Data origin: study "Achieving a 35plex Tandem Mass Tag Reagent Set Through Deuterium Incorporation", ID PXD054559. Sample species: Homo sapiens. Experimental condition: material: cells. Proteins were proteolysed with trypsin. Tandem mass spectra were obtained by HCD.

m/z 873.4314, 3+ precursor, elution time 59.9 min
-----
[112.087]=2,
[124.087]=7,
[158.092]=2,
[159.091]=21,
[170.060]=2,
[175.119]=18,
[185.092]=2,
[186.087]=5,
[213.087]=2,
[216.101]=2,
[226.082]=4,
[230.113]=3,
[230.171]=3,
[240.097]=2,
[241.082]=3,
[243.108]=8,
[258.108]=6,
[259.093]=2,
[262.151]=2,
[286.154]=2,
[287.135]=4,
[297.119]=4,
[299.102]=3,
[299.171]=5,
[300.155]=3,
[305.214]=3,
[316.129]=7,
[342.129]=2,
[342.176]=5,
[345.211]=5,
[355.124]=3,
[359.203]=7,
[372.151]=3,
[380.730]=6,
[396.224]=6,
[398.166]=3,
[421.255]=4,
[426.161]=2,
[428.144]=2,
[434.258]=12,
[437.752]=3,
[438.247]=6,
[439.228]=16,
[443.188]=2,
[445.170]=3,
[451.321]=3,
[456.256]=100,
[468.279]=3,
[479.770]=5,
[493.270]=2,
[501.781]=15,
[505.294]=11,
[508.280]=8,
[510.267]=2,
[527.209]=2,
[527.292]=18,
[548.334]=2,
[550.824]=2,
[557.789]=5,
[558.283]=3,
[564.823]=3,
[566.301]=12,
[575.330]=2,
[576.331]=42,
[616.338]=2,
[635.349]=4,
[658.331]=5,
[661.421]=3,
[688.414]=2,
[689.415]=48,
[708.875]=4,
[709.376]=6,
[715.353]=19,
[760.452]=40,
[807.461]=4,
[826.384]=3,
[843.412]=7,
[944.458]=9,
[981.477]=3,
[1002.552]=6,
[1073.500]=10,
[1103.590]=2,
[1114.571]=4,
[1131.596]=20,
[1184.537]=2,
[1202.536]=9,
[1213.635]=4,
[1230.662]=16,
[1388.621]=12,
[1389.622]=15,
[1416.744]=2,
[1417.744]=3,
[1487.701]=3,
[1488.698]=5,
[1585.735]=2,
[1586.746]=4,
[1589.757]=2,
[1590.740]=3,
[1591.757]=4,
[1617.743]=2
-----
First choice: [TMTpro]-EAALANQEVWEETQGMAPPSR
Probability correct: 99%
Elemental formula: C106[13C]7H177N29[15N]2O38S
Monoisotopic mass: 2617.2767 Da
Matched intensity: 76%
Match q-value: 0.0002
Source protein: HAUS augmin-like complex subunit 8 (HAUS8, Q9BT25)
Taxon: Homo sapiens
Neutral mass: 2617.272 Da
Peak labels:
  456.256 y4
  689.415 b4
  576.331 b3
  760.452 b5
  159.091 Imm-W
  1131.596 b8
  715.353 y7
  527.292 y5
  175.119 y1
  1230.662 b9
  439.228 y4-NH3
  1389.622 y12 M+1
  1388.621 y12
  434.258 b1
  505.294 b2
  1073.500 y10
  1202.536 y11
  944.458 y9
  243.108 NQ internal
  843.412 y8
  316.129 WE internal
  359.203 y3
  258.108 QE internal
  438.247 y4-H2O
  1002.552 b7
  186.087 AN internal
  299.171 LAN internal
  342.176 y3-NH3
  1488.698 y13 M+1
  658.331 y6
  287.135 TQG internal
  1213.635 b9-NH3
  1114.571 b8-NH3
  372.151 NQE internal
  241.082 EE-H2O internal
  230.113 TQ internal
  1487.701 y13
  305.214 intact tag
  445.170 WEE internal
  661.421 a4
  1417.744 b10 M+1
  826.384 y8-NH3
  548.334 a3
  259.093 EE internal
  286.154 VW internal
  158.092 y1-NH3
  1184.537 y11-H2O
  510.267 y5-NH3
  185.092 PS internal
  443.188 ANQE internal
  112.087 Imm-R-NH3
  240.097 QE-H2O internal
  262.151 y2
  1416.744 b10